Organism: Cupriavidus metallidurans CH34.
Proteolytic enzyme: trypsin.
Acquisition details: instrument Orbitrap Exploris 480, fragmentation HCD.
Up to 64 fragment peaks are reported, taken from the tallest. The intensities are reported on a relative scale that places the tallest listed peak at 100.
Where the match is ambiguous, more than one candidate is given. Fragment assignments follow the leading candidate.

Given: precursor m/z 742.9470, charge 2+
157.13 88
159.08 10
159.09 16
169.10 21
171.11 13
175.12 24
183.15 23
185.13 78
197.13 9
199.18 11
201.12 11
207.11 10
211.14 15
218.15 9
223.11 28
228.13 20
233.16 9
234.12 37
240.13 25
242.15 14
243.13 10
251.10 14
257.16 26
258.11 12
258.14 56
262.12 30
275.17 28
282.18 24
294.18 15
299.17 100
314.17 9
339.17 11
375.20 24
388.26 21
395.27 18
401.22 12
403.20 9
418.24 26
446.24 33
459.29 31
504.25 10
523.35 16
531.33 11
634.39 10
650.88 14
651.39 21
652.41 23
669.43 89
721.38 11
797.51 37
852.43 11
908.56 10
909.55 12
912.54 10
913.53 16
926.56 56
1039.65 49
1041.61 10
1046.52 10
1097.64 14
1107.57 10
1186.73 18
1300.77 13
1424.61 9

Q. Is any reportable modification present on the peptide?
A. No, nothing to report.

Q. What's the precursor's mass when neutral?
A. With 1.00728 as the proton mass, (m/z − 1.00728) × 2 = 1483.879 Da.

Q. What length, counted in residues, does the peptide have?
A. 13 residues long.

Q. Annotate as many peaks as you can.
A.
275.17,y2 +QK
388.26,y3 +L
459.29,y4 +A
669.43,y6 +PI
797.51,y7 +K
926.56,y8 +E
1039.65,y9 +L
1186.73,y10 +F
1300.77,y11 +N
650.88,y11++
185.13,b2 +AL
299.17,b3 +N
446.24,b4 +F
913.53,b8
1097.64,b10 +IA
257.16,y2-H2O
258.14,y2-NH3
652.41,y6-NH3
908.56,y8-H2O
157.13,a2
418.24,a4
183.15,internal PI-CO
211.14,internal PI
228.13,internal LN
234.12,internal NF-CO
242.15,internal LQ
243.13,internal LE
262.12,internal NF
282.18,internal PIA
375.20,internal LNF
395.27,internal PIAL

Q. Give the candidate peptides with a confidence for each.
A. ALNFLEKPIALQK (prob. 99%)